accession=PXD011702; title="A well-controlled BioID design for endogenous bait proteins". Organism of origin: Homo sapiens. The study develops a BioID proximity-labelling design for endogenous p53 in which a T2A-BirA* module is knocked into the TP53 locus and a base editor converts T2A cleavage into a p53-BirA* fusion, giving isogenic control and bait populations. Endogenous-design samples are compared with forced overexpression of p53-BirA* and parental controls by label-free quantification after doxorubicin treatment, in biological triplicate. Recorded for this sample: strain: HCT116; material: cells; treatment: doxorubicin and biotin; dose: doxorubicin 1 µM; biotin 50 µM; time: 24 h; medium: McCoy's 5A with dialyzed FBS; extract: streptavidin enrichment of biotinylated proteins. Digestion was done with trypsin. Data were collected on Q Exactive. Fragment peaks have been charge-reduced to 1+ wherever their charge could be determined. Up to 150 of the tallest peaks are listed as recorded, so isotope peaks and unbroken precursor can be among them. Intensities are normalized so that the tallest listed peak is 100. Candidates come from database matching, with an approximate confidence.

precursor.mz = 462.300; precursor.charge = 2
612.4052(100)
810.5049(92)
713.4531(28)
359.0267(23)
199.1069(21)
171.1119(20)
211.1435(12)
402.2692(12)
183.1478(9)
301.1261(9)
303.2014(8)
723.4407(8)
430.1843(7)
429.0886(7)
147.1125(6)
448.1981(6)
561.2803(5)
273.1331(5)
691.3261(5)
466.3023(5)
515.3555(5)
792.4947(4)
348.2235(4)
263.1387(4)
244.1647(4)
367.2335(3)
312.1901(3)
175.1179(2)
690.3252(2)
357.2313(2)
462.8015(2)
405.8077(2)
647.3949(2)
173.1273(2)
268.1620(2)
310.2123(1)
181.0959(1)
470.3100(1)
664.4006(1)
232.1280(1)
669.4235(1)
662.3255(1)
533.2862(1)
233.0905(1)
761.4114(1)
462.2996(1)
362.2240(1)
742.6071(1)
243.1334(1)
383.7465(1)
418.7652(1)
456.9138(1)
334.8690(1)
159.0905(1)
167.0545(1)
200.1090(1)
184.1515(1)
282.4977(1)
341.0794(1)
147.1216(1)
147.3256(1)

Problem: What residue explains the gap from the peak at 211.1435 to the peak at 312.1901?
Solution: The separation is 101.0466, consistent with threonine (T) at residue mass 101.0477.

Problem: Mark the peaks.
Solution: 147.1125 = y1 +K | 303.2014 = y3 +GV | 402.2692 = y4 +V | 515.3555 = y5 +I | 612.4052 = y6 +P | 713.4531 = y7 +T | 357.2313 = y7 2+ | 810.5049 = y8 +P | 211.1435 = b2 +IP | 312.1901 = b3 +T | 348.2235 = y7-H2O 2+ | 792.4947 = y8-H2O | 183.1478 = a2 | 462.2996 = precursor 2+ | 171.1119 = PT-CO internal | 181.0959 = PT-H2O internal | 199.1069 = PT internal | 310.2123 = PIV internal | 367.2335 = PIVG internal | 466.3023 = PIVGV internal | 184.1515 = a2 isotope | 200.1090 = PT internal isotope

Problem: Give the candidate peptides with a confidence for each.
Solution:
#1 IPTPIVGVK	confident

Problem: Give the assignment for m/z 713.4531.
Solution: m/z 713.4531 = y7; the last 7 residues (TPIVGVK), charge 1+.

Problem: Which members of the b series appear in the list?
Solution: b2 and b3.